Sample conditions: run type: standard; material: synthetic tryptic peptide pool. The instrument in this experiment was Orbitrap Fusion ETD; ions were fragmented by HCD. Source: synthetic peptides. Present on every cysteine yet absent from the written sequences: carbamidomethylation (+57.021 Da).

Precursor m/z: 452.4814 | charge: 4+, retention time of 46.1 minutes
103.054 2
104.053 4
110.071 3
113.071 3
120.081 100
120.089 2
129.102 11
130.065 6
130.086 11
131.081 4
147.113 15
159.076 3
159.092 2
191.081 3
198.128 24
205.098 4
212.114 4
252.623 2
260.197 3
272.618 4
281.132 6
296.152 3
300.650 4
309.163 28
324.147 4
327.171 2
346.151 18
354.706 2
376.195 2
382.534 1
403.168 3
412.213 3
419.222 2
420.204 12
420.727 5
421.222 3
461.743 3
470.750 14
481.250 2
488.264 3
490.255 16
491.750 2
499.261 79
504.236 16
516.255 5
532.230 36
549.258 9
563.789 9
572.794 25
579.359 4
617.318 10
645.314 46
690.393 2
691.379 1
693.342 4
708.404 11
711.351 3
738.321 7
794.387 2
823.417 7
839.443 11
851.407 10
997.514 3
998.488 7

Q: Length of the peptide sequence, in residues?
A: 14 amino acid residues.

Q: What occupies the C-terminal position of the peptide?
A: The residue is lysine (K).

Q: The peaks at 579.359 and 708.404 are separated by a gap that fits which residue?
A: Observed 129.045, residue mass 129.043, matched to glutamate (E).

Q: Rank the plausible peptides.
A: EPHWLFGTMERYLK
Certainty: confident, 99%

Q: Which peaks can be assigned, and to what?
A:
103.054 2 ?
104.053 4 imm M
110.071 3 imm H
113.071 3 ?
120.081 100 imm F
120.089 2 ?
129.102 11 y1-H2O+
130.065 6 ?
130.086 11 y1-NH3+
131.081 4 int GT-CO
147.113 15 y1+
159.076 3 int GT
159.092 2 imm W
191.081 3 ?
198.128 24 ?
205.098 4 int FG
212.114 4 ?
252.623 2 ?
260.197 3 y2+
272.618 4 ?
281.132 6 ?
296.152 3 int HW-CO
300.650 4 ?
309.163 28 ?
324.147 4 int HW
327.171 2 ?
346.151 18 b3-H2O+
354.706 2 y5++
376.195 2 ?
382.534 1 ?
403.168 3 ?
412.213 3 ?
419.222 2 ?
420.204 12 ?
420.727 5 ?
421.222 3 ?
461.743 3 y7-H2O++
470.750 14 y7++
481.250 2 ?
488.264 3 ?
490.255 16 y8-H2O++
491.750 2 ?
499.261 79 y8++
504.236 16 ?
516.255 5 ?
532.230 36 b4-H2O+
549.258 9 ?
563.789 9 y9-H2O++
572.794 25 y9++
579.359 4 y4+
617.318 10 ?
645.314 46 b5-H2O+
690.393 2 y5-H2O+
691.379 1 y5-NH3+
693.342 4 ?
708.404 11 y5+
711.351 3 ?
738.321 7 ?
794.387 2 ?
823.417 7 ?
839.443 11 y6+
851.407 10 ?
997.514 3 y8+
998.488 7 ?

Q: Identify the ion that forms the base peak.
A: The ion imm F gives the peak at m/z 120.081; it corresponds to the immonium ion of phenylalanine.

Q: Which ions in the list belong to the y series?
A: y1, y2, y4, y5, y6, y7, y8 and y9.

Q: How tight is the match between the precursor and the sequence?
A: With a calculated m/z of 452.4804, the error comes to +2.3 ppm.

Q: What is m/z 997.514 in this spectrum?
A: m/z: 997.514 | Ion: y8+ | Description: the last 8 residues (GTMERYLK), charge 1+